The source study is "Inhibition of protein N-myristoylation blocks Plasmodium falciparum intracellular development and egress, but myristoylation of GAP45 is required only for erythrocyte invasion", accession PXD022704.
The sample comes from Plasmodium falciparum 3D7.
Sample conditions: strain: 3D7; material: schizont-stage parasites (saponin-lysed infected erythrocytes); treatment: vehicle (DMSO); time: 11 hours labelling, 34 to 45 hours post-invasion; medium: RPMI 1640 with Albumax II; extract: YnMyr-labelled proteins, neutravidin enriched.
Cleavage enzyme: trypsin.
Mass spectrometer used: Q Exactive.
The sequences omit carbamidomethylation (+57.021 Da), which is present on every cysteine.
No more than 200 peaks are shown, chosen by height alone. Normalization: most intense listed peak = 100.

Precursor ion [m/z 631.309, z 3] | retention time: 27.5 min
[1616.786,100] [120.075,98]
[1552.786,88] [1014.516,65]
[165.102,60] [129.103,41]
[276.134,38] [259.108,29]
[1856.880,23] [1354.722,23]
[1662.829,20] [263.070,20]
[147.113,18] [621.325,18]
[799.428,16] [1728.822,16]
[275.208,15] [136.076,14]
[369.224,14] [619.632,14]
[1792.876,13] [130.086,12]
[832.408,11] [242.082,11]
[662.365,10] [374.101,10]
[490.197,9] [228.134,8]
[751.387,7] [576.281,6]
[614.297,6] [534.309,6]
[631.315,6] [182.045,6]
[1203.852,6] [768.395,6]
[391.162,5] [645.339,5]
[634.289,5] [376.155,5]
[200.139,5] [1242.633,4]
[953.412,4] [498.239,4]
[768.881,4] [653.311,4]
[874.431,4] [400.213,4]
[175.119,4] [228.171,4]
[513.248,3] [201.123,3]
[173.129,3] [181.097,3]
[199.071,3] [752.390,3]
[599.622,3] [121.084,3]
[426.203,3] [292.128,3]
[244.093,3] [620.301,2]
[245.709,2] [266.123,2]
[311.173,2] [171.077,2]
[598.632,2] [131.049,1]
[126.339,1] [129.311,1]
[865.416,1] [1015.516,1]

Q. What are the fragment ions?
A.
147.113	y1
275.208	y2
534.309	y4
662.365	y5
799.428	y6
400.213	y6++
1014.516	y8
621.325	y10++
1354.722	y11
751.387	y12++
1616.786	y13
276.134	b2
391.162	b3
129.103	y1-H2O
130.086	y1-NH3
645.339	y5-NH3
1552.786	y13-CH4SO
259.108	b2-NH3
376.155	internal-DM(ox)L
490.197	internal-DM(ox)LN
1015.516	y8 isotope

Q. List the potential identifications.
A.
1) FQDM(ox)LNISQHQCVKK (high)